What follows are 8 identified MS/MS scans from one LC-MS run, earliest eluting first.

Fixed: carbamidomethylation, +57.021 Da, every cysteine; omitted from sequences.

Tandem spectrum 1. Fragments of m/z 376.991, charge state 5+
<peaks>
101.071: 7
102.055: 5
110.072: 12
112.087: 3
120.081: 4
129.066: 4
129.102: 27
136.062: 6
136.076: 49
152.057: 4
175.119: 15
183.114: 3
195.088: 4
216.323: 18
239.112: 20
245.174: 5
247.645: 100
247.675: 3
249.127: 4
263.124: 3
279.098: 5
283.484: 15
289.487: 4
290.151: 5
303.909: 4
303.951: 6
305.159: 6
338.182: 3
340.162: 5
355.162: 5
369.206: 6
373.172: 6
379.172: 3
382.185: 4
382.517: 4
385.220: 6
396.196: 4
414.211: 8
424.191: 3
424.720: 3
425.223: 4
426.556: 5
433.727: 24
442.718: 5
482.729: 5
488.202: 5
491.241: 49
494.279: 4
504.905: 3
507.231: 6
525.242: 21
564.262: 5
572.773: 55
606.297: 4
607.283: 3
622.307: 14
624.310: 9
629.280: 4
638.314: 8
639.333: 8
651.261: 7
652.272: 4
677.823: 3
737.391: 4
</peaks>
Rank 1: ITHTGQVYDEKDYRR
Est. probability: 99%
Cleavages seen: 8 of 14
Observed mass: 1879.919 Da
Fragment ions:
  175.119 y1
  494.279 y3
  247.645 y3++
  305.159 y4++
  433.727 y6++
  289.487 y6+++
  491.241 y7++
  382.185 y8+++
  622.307 y9++
  737.391 b7
  369.206 b7++
  572.773 b10++
  424.720 y6-H2O++
  482.729 y7-NH3++
  677.823 y10-NH3++
  239.112 internal-TH
  279.098 internal-YD
  340.162 internal-THT
  355.162 internal-DEK-H2O
  373.172 internal-DEK
  424.191 internal-HTGQ
  488.202 internal-DEKD
  101.071 imm Q
  102.055 imm E
  110.072 imm H
  112.087 imm R-NH3
  136.076 imm Y
  382.517 y8+++ iso1

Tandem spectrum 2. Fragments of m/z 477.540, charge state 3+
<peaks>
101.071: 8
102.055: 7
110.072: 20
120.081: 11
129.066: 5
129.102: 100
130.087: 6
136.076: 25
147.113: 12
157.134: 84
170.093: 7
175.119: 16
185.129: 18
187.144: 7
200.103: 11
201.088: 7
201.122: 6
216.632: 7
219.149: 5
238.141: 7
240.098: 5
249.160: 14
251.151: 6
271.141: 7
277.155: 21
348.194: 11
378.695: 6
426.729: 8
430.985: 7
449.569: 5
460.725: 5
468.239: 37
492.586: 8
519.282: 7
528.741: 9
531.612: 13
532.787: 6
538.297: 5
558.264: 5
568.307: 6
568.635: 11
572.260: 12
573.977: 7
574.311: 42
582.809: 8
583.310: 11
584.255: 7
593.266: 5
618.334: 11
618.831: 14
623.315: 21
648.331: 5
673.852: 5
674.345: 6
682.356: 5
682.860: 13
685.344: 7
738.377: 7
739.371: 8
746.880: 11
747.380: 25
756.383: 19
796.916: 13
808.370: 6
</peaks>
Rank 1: NMETFCEESRK
Est. probability: 90%
Cleavages seen: 6 of 10
Observed mass: 1429.598 Da
Fragment ions:
  147.113 y1
  519.282 y4
  648.331 y5
  808.370 y6
  528.741 y8++
  593.266 y9++
  129.102 y1-H2O
  130.087 y1-NH3
  584.255 y9-H2O++
  102.055 imm E
  120.081 imm F

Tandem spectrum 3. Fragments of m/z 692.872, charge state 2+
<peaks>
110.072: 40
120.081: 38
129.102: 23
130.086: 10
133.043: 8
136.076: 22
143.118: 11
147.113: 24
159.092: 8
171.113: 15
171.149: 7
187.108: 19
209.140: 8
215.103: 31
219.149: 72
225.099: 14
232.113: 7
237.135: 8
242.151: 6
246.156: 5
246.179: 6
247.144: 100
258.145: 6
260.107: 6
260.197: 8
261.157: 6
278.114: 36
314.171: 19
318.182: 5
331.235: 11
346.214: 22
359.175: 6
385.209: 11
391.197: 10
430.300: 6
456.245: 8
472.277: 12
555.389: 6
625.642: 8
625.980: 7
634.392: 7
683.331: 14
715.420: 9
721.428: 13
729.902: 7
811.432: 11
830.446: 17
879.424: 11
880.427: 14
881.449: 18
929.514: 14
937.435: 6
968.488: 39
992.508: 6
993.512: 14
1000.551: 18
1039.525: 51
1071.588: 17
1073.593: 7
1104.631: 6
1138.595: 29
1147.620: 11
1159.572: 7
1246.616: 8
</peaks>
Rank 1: VFVASCSGFVAIK
Est. probability: 99%
Cleavages seen: 10 of 12
Observed mass: 1383.729 Da
Fragment ions:
  147.113 y1
  260.197 y2
  331.235 y3
  430.300 y4
  634.392 y6
  721.428 y7
  881.449 y8
  968.488 y9
  1039.525 y10
  1138.595 y11
  247.144 b2
  346.214 b3
  129.102 y1-H2O
  130.086 y1-NH3
  219.149 a2
  143.118 internal-VA-CO
  171.113 internal-VA
  258.145 internal-VAS
  318.182 internal-FVA
  391.197 internal-SGFV
  120.081 imm F
  133.043 imm C(cam)

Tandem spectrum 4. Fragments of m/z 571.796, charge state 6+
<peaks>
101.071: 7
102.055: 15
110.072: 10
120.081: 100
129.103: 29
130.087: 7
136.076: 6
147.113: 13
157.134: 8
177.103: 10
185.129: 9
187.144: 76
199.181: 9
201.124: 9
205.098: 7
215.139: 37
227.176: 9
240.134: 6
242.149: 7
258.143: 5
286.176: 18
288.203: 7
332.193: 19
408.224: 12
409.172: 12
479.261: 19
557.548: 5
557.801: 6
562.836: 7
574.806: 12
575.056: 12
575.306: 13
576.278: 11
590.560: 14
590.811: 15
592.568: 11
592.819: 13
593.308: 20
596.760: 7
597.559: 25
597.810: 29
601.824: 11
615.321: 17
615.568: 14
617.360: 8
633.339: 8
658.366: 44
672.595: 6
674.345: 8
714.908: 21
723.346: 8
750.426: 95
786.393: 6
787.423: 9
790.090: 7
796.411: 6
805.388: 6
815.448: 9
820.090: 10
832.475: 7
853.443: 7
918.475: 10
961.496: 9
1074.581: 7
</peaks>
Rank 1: ISKEVLADRPLFPHVLCHNCAVEFNFGQK
Est. probability: 90%
Cleavages seen: 8 of 28
Observed mass: 3424.732 Da
Fragment ions:
  147.113 y1
  332.193 y3
  479.261 y4
  240.134 y4++
  593.308 y5
  805.388 y20+++
  201.124 b2
  796.411 b20+++
  820.090 b21+++
  129.103 y1-H2O
  130.087 y1-NH3
  258.143 y2-NH3
  576.278 y5-NH3
  723.346 y6-NH3
  101.071 imm Q
  102.055 imm E
  110.072 imm H
  120.081 imm F

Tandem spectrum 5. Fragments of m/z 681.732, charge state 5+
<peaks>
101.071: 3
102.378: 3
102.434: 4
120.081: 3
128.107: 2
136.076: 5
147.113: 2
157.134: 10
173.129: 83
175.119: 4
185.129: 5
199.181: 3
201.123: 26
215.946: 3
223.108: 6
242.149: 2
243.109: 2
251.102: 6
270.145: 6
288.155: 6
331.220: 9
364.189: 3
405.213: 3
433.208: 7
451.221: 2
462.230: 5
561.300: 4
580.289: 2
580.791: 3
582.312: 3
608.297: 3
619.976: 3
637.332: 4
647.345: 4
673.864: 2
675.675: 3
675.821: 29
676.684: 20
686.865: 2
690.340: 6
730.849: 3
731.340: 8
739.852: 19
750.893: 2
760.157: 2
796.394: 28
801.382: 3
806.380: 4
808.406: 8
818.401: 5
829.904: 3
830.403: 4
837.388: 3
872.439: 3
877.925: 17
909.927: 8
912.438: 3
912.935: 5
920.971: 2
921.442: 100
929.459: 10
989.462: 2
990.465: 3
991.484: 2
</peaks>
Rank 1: VPHYDVHSLYGWSQTRPTYEAVQEVTGER
Est. probability: 90%
Cleavages seen: 7 of 28
Observed mass: 3403.624 Da
Fragment ions:
  175.119 y1
  462.230 y4
  561.300 y5
  690.340 y6
  818.401 y7
  739.852 y13++
  806.380 b20+++
  223.108 y4-NH3++
  730.849 y13-H2O++
  731.340 y13-NH3++
  101.071 imm Q
  136.076 imm Y

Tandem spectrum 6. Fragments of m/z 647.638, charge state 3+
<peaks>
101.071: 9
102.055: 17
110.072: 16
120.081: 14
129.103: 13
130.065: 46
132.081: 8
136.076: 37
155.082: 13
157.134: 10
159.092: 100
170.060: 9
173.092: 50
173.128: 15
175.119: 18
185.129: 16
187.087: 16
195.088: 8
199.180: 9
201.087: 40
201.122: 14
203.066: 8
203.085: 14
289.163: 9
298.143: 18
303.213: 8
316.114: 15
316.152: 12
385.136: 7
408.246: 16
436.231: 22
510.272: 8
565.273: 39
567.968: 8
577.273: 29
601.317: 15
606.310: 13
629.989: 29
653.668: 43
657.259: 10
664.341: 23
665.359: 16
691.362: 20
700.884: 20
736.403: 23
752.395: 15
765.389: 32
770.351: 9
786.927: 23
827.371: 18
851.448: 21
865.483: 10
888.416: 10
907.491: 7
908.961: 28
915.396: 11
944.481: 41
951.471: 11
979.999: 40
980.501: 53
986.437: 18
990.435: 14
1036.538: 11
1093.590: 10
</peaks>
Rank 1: TAHSEMIGYWTVEFGGR
Est. probability: 99%
Cleavages seen: 10 of 16
Observed mass: 1939.892 Da
Fragment ions:
  175.119 y1
  289.163 y3
  436.231 y4
  565.273 y5
  664.341 y6
  765.389 y7
  951.471 y8
  173.092 b2
  770.351 b7
  827.371 b8
  990.435 b9
  577.273 y10-H2O++
  155.082 b2-H2O
  102.055 imm E
  110.072 imm H
  120.081 imm F
  136.076 imm Y
  159.092 imm W
Likely also present: MALDIEIATYR [z=2] - b2 203.085, y6 752.395, y7 865.483, y8 980.501, y9 1093.590

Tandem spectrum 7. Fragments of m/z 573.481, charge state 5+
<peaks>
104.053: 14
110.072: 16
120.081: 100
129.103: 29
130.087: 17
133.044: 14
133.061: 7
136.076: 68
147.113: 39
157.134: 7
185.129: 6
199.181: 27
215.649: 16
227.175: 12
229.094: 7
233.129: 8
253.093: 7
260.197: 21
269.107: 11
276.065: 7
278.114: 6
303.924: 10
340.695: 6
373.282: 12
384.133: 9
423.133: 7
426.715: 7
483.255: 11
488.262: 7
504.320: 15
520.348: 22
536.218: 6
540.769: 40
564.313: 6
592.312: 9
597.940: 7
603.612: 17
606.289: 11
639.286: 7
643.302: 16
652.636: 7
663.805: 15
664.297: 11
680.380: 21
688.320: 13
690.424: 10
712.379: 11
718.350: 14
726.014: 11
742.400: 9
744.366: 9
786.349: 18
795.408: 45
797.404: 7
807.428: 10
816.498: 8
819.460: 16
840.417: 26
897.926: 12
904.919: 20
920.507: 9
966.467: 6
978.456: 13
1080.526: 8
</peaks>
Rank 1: VKEHQETLDMDNPRDFIDCFLIK
Est. probability: 99%
Cleavages seen: 14 of 22
Observed mass: 2862.369 Da
Fragment ions:
  147.113 y1
  260.197 y2
  373.282 y3
  520.348 y4
  680.380 y5
  340.695 y5++
  795.408 y6
  712.379 y11++
  426.715 b7++
  483.255 b8++
  1080.526 b9
  540.769 b9++
  606.289 b10++
  663.805 b11++
  904.919 b15++
  603.612 b15+++
  978.456 b16++
  652.636 b16+++
  129.103 y1-H2O
  130.087 y1-NH3
  199.181 internal-LI-CO
  227.175 internal-LI
  276.065 internal-DC
  423.133 internal-DCF
  536.218 internal-FIDC
  744.366 internal-PRDFID
  104.053 imm M
  110.072 imm H
  120.081 imm F
  133.044 imm C(cam)

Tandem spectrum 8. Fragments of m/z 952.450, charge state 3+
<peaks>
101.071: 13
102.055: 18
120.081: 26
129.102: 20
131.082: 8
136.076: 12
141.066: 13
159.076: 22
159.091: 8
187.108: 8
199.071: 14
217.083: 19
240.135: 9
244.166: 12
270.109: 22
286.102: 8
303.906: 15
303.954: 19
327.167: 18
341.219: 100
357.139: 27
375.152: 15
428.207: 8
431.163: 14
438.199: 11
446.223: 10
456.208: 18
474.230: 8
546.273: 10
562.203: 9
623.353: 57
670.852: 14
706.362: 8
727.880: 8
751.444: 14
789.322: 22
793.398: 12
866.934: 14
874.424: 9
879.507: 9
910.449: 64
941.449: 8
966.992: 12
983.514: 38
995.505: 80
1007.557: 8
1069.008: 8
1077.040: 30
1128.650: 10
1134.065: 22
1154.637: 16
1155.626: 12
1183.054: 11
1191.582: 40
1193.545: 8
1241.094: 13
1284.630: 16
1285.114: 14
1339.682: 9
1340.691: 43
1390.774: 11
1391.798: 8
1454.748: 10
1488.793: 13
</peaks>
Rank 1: ASESVDNYGISFMNWFQQKPGQPPK
Est. probability: 90%
Cleavages seen: 20 of 24
Observed mass: 2854.328 Da
Fragment ions:
  244.166 y2
  341.219 y3
  623.353 y6
  751.444 y7
  879.507 y8
  1007.557 y9
  1154.637 y10
  1340.691 y11
  670.852 y11++
  1454.748 y12
  727.880 y12++
  793.398 y13++
  866.934 y14++
  910.449 y15++
  966.992 y16++
  995.505 y17++
  1077.040 y18++
  1134.065 y19++
  1191.582 y20++
  1241.094 y21++
  1284.630 y22++
  159.076 b2
  375.152 b4
  129.102 y1-H2O
  1183.054 y20-NH3++
  141.066 b2-H2O
  270.109 b3-H2O
  357.139 b4-H2O
  456.208 b5-H2O
  131.082 a2
  187.108 internal-SV
  199.071 internal-SE-H2O
  217.083 internal-SE
  101.071 imm Q
  102.055 imm E
  120.081 imm F
  136.076 imm Y
  159.091 imm W

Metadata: Material from Mus musculus was analysed. Recorded for this sample: genotype: wild type; health: healthy. For digestion, trypsin was used. MS/MS on Q Exactive HF-X, fragmentation by HCD.